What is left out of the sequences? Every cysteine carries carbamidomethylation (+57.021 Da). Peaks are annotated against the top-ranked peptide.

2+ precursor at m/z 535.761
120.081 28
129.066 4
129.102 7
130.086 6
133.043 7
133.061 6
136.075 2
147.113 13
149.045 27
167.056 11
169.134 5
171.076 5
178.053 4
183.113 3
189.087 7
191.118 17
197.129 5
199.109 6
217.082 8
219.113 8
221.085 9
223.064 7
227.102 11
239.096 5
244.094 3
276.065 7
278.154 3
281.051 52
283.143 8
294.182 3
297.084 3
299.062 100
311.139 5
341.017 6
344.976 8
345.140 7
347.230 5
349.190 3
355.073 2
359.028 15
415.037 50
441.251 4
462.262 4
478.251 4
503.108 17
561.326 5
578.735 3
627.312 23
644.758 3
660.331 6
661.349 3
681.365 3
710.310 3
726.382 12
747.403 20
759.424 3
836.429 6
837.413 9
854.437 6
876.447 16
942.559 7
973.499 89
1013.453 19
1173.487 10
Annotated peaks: 120.081 imm F; 129.102 y1-H2O+; 130.086 y1-NH3+; 147.113 y1+; 189.087 a2+; 217.082 b2+; 294.182 y2+; 345.140 b3+; 441.251 y3+; 627.312 y5+; 726.382 y6+; 836.429 y7-H2O+; 837.413 y7-NH3+; 854.437 y7+
Suggested sequence: TDQVGEFFK
Match probability: 0.99
Chemical formula: C49H71N11O16; Calculated mass: 1069.5080 Da; Backbone bonds with an ion: 6 of 8; From protein: TATA-binding protein-associated factor 2N (TAF15, Q92804); Measured neutral mass: 1069.507 Da; Specificity: one end was not made by the enzyme

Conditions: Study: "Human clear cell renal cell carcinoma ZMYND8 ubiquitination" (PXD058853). The specimen is from Homo sapiens. Sample details: strain: HEK293T; material: cell lysate immunoprecipitate; genotype: overexpression of tagged ZMYND8, ubiquitin and SPOP. Digestion: trypsin. The instrument in this experiment was LTQ Orbitrap Elite. Peaks come from MaxQuant's processed lists, in which most multiply charged fragments are given as 1+.